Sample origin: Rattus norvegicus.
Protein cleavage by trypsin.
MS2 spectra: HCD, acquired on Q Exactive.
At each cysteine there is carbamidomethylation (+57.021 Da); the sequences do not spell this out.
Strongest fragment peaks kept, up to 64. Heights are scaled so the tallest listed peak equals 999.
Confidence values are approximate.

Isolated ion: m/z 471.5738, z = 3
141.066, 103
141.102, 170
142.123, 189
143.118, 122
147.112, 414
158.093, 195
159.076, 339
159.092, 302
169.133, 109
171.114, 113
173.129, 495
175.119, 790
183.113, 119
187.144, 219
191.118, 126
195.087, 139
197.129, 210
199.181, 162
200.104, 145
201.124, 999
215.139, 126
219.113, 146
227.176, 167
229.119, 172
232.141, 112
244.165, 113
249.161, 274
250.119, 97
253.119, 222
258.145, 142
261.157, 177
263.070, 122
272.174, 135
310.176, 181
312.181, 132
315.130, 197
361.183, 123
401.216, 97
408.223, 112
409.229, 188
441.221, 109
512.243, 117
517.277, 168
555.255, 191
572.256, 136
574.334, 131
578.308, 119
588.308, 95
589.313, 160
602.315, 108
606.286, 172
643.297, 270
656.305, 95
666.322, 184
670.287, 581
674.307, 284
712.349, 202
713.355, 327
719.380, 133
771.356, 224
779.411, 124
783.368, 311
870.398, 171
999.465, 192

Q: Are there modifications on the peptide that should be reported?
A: No, none.

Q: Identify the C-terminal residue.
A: Arginine, written R.

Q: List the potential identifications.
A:
* LTAQDIQAMEHR (90%)

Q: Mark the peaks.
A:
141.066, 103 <?>
141.102, 170 <?>
142.123, 189 <?>
143.118, 122 <?>
147.112, 414 <?>
158.093, 195 <y1-NH3>
159.076, 339 <?>
159.092, 302 <?>
169.133, 109 <?>
171.114, 113 <?>
173.129, 495 <?>
175.119, 790 <y1>
183.113, 119 <?>
187.144, 219 <a2>
191.118, 126 <?>
195.087, 139 <?>
197.129, 210 <b2-H2O>
199.181, 162 <?>
200.104, 145 <?>
201.124, 999 <?>
215.139, 126 <b2>
219.113, 146 <?>
227.176, 167 <?>
229.119, 172 <?>
232.141, 112 <?>
244.165, 113 <?>
249.161, 274 <?>
250.119, 97 <?>
253.119, 222 <?>
258.145, 142 <?>
261.157, 177 <?>
263.070, 122 <?>
272.174, 135 <?>
310.176, 181 <?>
312.181, 132 <y2>
315.130, 197 <AQD internal>
361.183, 123 <?>
401.216, 97 <?>
408.223, 112 <?>
409.229, 188 <?>
441.221, 109 <y3>
512.243, 117 <?>
517.277, 168 <?>
555.255, 191 <y9-H2O^2>
572.256, 136 <y4>
574.334, 131 <?>
578.308, 119 <?>
588.308, 95 <?>
589.313, 160 <?>
602.315, 108 <?>
606.286, 172 <?>
643.297, 270 <y5>
656.305, 95 <?>
666.322, 184 <?>
670.287, 581 <?>
674.307, 284 <?>
712.349, 202 <?>
713.355, 327 <?>
719.380, 133 <?>
771.356, 224 <y6>
779.411, 124 <?>
783.368, 311 <?>
870.398, 171 <?>
999.465, 192 <y8>

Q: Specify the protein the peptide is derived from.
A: Peroxisome assembly protein 12 (Pex12, O88177), residues 203 to 214.

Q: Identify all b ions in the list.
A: b2.

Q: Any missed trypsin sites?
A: None.